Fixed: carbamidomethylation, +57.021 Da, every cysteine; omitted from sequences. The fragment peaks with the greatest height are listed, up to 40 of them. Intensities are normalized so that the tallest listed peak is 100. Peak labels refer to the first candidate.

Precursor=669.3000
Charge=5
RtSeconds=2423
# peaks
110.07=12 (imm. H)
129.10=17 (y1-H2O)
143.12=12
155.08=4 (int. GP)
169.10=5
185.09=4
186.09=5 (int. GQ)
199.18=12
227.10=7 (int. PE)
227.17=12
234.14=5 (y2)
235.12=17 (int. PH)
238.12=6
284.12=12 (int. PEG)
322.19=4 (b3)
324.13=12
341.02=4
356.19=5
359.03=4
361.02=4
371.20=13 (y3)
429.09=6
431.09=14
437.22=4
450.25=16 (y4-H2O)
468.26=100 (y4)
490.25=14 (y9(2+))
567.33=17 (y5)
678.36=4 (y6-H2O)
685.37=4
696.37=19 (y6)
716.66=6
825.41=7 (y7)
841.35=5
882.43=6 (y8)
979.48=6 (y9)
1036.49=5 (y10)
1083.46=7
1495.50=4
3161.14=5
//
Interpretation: AHLTCEAGQGIPEGTCHAAQ(+0.98)ESGPGEEVPHSK - 40%; AHLTCEAGQ(+0.98)GIPEGTCHAAQESGPGEEVPHSK - 40%; AHLTCEAGQGIPEGTCHAAQESGPGEEVPHSK with an M+1 precursor - 10%
From protein: KN motif and ankyrin repeat domain-containing protein 4 (KANK4, Q5T7N3)
Protein's organism: Homo sapiens
Observed mass: 3341.464 Da

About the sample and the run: Biological source: Homo sapiens. Fragment ions were generated by HCD.